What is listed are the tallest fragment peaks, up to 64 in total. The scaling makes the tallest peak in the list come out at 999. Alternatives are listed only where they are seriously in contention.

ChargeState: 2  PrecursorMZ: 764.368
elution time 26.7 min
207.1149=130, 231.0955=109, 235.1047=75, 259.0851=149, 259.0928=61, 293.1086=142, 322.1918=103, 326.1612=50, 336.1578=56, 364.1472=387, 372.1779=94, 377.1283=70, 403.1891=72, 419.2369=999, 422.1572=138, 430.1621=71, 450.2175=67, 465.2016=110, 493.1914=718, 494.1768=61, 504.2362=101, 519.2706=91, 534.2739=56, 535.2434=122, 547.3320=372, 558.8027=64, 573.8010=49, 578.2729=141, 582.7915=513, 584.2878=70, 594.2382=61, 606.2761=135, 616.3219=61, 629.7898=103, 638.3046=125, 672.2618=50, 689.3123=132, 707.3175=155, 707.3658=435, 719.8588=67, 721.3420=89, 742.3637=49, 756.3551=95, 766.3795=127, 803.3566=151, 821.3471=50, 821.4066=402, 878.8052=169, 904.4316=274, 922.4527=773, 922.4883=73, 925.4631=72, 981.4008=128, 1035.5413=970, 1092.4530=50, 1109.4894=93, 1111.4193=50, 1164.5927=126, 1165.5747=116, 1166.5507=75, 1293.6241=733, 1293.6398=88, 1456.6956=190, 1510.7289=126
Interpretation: AYEEITNC(cam)KPFR [high]
Modifications: carbamidomethylation on C8; Theoretical neutral mass: 1526.7188 Da; Share of listed intensity explained: 75%; Bonds covered: 10 of 11; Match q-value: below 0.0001; Organism: Caulobacter vibrioides; Measured neutral mass: 1526.721 Da; Residues whose order the peaks leave open: F11-R12
Peak labels:
y3+: 419.2369
y8+: 1035.5413
y7+: 922.4527
y10+: 1293.6241
b4+: 493.1914
y9++: 582.7915
y5+: 707.3658
y6+: 821.4066
b3+: 364.1472
y4+: 547.3320
y7-H2O+: 904.4316
y11+: 1456.6956
b6+: 707.3175
b7-H2O+: 803.3566
YEE internal: 422.1572
b5+: 606.2761
b6-H2O+: 689.3123
a2+: 207.1149
b8+: 981.4008
y9+: 1164.5927
y10-H2O++: 638.3046
EE-CO internal: 231.0955
y2+: 322.1918
EEI internal: 372.1779
b9+: 1109.4894
b2+: 235.1047
EE internal: 259.0928
a3+: 336.1578
b9-NH3+: 1092.4530
y9-H2O++: 573.8010

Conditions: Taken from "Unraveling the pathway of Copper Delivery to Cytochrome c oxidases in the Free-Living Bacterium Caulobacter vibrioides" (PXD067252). Species: Caulobacter vibrioides NA1000. Experimental condition: strain: NA1000; material: whole cells. Digestion enzyme: trypsin. Mass spectrometer: timsTOF Pro.